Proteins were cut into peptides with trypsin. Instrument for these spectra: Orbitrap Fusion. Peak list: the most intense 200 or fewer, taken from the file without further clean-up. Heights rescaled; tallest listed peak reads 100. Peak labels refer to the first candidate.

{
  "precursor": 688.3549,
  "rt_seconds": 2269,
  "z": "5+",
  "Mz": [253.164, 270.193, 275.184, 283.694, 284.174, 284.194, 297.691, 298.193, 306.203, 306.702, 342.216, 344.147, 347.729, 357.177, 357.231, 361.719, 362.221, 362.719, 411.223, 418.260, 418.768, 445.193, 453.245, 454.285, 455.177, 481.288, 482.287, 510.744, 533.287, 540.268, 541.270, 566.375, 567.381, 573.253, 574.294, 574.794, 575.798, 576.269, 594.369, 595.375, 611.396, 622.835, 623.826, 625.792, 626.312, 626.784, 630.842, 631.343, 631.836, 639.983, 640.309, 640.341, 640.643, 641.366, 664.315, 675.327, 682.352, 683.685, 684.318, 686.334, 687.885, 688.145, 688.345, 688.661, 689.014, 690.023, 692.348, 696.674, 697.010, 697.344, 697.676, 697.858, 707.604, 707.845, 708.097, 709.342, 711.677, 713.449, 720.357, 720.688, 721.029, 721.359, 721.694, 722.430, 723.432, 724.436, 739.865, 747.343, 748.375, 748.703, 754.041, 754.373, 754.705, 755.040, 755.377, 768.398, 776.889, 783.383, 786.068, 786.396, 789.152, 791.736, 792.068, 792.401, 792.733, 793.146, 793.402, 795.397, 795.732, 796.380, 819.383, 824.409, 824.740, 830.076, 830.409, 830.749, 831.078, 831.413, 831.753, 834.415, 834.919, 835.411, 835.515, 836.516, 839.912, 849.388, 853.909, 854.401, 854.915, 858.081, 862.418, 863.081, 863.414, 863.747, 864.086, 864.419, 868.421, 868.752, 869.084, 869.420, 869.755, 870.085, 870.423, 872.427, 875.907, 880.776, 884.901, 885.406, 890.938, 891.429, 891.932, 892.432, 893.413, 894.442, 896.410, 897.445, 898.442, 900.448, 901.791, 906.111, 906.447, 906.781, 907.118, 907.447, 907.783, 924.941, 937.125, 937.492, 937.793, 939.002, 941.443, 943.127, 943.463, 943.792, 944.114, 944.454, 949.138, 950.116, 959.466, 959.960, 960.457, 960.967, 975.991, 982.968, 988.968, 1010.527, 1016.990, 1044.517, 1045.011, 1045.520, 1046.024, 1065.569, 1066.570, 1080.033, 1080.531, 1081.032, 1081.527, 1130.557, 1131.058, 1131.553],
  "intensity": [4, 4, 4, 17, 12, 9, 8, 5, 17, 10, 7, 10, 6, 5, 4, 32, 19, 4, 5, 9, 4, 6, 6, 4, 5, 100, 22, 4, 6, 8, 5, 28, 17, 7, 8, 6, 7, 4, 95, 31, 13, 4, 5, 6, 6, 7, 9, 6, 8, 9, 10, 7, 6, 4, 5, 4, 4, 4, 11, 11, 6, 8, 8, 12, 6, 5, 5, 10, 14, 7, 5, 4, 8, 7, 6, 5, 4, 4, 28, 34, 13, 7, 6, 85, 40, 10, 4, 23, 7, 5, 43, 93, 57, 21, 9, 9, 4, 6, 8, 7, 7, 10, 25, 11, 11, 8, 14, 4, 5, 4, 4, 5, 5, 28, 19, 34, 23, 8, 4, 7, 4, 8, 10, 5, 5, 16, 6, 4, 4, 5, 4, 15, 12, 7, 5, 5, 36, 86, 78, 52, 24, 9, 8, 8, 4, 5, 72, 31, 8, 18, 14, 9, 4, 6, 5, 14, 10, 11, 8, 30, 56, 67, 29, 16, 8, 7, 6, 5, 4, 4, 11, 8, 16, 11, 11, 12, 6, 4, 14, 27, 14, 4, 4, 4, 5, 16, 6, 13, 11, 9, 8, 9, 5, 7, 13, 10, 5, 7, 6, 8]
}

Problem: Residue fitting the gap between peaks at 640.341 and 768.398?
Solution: Between the peaks lies a gap of 128.057, matching glutamine (Q), for which the residue mass is 128.059.

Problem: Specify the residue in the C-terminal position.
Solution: Lysine (K).

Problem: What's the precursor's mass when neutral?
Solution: 3436.738 Da, which is the difference m/z − 1.00728 multiplied by 5.

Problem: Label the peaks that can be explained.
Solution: 284.174 [y2 +HK] | 640.341 [y5 +VEQ] | 768.398 [y6 +Q] | 897.445 [y7 +E] | 1010.527 [y8 +L] | 574.294 [y9^2 +H] | 630.842 [y10^2 +L] | 776.889 [y12^2 +YE] | 890.938 [y14^2 +NN] | 959.466 [y15^2 +H] | 639.983 [y15^3] | 1044.517 [y17^2 +GI] | 696.674 [y17^3] | 1080.033 [y18^2 +A] | 720.357 [y18^3] | 1130.557 [y19^2 +T] | 754.041 [y19^3] | 791.736 [y20^3 +I] | 830.076 [y21^3 +D] | 868.421 [y22^3 +D] | 906.111 [y23^3 +L] | 270.193 [b2 +IR] | 481.288 [b4 +PN] | 594.369 [b5 +I] | 297.691 [b5^2] | 722.430 [b6 +Q] | 361.719 [b6^2] | 835.515 [b7 +L] | 418.260 [b7^2] | 1065.569 [b9 +DD] | 533.287 [b9^2] | 683.685 [b18^3] | 253.164 [b2-17] | 631.836 [b11-17^2] | 566.375 [a5] | 344.147 [internal-LDD] | 357.177 [internal-QLD] | 445.193 [internal-DDIT] | 453.245 [internal-PNIQ] | 298.193 [b5^2 13C] | 362.221 [b6^2 13C] | 362.719 [b6^2 13C2] | 482.287 [b4 13C] | 567.381 [a5 13C] | 574.794 [y9^2 13C] | 595.375 [b5 13C] | 631.343 [y10^2 13C] | 697.010 [y17^3 13C] | 697.344 [y17^3 13C2] | 697.676 [y17^3 13C3] | 720.688 [y18^3 13C] | 721.029 [y18^3 13C2] | 721.359 [y18^3 13C3] | 723.432 [b6 13C] | 724.436 [b6 13C2] | 754.373 [y19^3 13C] | 754.705 [y19^3 13C2] | 755.040 [y19^3 13C3] | 792.068 [y20^3 13C] | 792.401 [y20^3 13C2] | 792.733 [y20^3 13C3] | 830.409 [y21^3 13C] | 830.749 [y21^3 13C2] | 831.078 [y21^3 13C3] | 836.516 [b7 13C] | 868.752 [y22^3 13C] | 869.084 [y22^3 13C2] | 869.420 [y22^3 13C3] | 898.442 [y7 13C] | 906.447 [y23^3 13C] | 906.781 [y23^3 13C2] | 907.118 [y23^3 13C3] | 959.960 [y15^2 13C] | 960.457 [y15^2 13C2] | 1045.011 [y17^2 13C] | 1045.520 [y17^2 13C2] | 1046.024 [y17^2 13C3] | 1066.570 [b9 13C] | 1080.531 [y18^2 13C] | 1081.032 [y18^2 13C2] | 1081.527 [y18^2 13C3] | 1131.058 [y19^2 13C] | 1131.553 [y19^2 13C2]

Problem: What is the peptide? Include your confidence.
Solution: IRPNIQLDDITAGIHNNYELHLEQVEQHK 0.99

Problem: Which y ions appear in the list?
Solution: y2, y5, y6, y7, y8, y9, y10, y12, y14, y15, y17, y18, y19, y20, y21, y22 and y23.

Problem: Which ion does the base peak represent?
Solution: The peak at m/z 481.288 belongs to b4, i.e. the first 4 residues (IRPN), charge 1+.

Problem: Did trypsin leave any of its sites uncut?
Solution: It has none.

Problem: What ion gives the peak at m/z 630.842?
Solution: m/z 630.842: y10^2, the last 10 residues (LHLEQVEQHK), charge 2+.